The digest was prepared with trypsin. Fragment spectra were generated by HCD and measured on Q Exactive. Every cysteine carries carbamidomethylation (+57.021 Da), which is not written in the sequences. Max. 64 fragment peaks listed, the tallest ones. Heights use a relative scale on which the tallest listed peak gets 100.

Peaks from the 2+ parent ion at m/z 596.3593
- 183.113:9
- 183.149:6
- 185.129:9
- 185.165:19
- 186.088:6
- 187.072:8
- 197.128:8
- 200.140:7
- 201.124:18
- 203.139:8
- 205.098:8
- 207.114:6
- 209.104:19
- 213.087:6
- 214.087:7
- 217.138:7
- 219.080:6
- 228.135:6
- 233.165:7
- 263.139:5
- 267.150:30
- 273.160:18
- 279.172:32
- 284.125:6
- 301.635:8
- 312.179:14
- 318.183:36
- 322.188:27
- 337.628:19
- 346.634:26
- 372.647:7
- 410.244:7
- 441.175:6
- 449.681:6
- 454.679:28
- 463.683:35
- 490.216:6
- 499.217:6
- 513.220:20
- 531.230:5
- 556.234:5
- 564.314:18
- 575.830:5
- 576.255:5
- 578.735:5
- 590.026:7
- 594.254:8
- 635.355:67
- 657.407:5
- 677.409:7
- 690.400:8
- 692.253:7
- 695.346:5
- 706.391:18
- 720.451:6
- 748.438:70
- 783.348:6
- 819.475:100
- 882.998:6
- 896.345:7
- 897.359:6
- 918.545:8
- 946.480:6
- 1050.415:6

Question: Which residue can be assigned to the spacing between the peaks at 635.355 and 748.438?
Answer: gap=113.083; residue=leucine or isoleucine (L/I); residue mass=113.084

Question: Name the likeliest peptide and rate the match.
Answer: AHILEALAVALA
Match probability: 0.99

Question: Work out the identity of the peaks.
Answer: 819.48: b8, 748.44: b7, 635.36: b6, 318.18: b6^2, 322.19: b3, 209.10: b2, 564.31: b5, 185.13: y2-18, 918.55: b9, 203.14: y2, 410.24: b8^2